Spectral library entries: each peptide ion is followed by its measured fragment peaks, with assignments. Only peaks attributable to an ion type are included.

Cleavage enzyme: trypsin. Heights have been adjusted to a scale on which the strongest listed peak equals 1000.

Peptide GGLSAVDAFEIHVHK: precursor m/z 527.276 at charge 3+
• (120.0787,719) immonium F
• (228.1357,756) b3
• (284.1668,964) y2
• (297.1591,431) b4-H2O
• (315.1658,431) b4
• (386.2072,531) b5
• (520.2894,857) y4
• (762.4311,575) y6
• (909.4767,858) y7
• (980.5218,863) y8
• (1095.5580,1000) y9
• (1194.6440,993) y10
Match probability: 99%

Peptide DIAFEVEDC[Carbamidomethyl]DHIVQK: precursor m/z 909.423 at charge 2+
• (147.1135,61) y1
• (201.1213,283) a2
• (219.1139,51) internal AF
• (229.1178,243) b2
• (257.1632,62) y2-H2O
• (258.1433,69) y2-NH3
• (275.1728,71) y2
• (300.1599,609) b3
• (374.2423,264) y3
• (419.2284,61) a4
• (447.2218,111) b4
• (487.3252,132) y4
• (576.2664,335) b5
• (624.3893,223) y5
• (675.3303,173) b6
• (686.3030,58) y11++
• (739.4127,91) y6
• (795.3678,264) y13++
• (804.3779,72) b7
• (899.4362,223) y7
• (900.9259,51) precursor-NH3++
• (1014.4666,376) y8
• (1125.5087,152) y9-H2O
• (1143.5049,1000) y9
• (1224.5559,51) y10-H2O
• (1242.5706,948) y10
• (1303.5247,62) a11
• (1331.5121,173) b11
• (1353.6184,155) y11-H2O
• (1371.6210,693) y11
• (1444.6133,193) b12
• (1500.6970,72) y12-H2O
• (1518.6908,527) y12
• (1543.6735,233) b13
• (1589.7042,143) y13
Match probability: 99%

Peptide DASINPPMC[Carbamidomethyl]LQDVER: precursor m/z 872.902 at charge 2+
• (187.0701,13) b2
• (228.1337,14) internal IN
• (256.0922,77) b3-H2O
• (274.1024,100) b3
• (304.1664,12) y2
• (315.1670,36) internal SIN
• (359.1952,25) a4
• (369.1774,118) b4-H2O
• (387.1855,65) b4
• (403.2297,37) y3
• (473.2367,10) a5
• (483.2204,32) b5-H2O
• (484.2080,33) b5-NH3
• (501.2273,110) b5
• (518.2534,29) y4
• (574.2670,41) y9++
• (581.2648,16) b6-NH3
• (598.2862,19) b6
• (622.7930,482) y10++
• (646.3159,30) y5
• (679.8160,86) y11++
• (727.3296,12) internal PPMC[Carbamidomethyl]LQ
• (759.4044,39) y6
• (864.3914,17) precursor-NH3++
• (919.4276,80) y7
• (1050.4738,45) y8
• (1147.5205,293) y9
• (1226.5455,38) y10-H2O
• (1244.5721,1000) y10
• (1340.6184,11) y11-H2O
• (1358.6188,336) y11
• (1471.6841,13) y12
• (1558.7394,12) y13
Match probability: 99%

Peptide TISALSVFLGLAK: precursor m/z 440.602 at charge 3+
• (147.1124,138) y1
• (187.1465,138) a2
• (218.1506,275) y2
• (373.2083,138) b4
• (388.2576,995) y4
• (486.2907,138) b5
• (501.3392,731) y5
• (573.3179,136) b6
• (648.4013,1000) y6
• (747.4794,185) y7
• (819.4681,138) b8
• (834.5073,137) y8
Match probability: 99%

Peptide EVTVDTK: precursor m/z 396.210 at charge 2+
• (130.0875,29) y1-NH3
• (147.1128,34) y1
• (201.1237,229) a2
• (211.1119,121) b2-H2O
• (229.1169,62) b2
• (248.1607,461) y2
• (312.1564,258) b3-H2O
• (345.1805,62) y3-H2O
• (363.1893,806) y3
• (411.2255,116) b4-H2O
• (444.2494,25) y4-H2O
• (462.2557,353) y4
• (544.2538,24) b5
• (545.2939,61) y5-H2O
• (563.3007,1000) y5
• (627.2947,15) b6-H2O
Match probability: 95%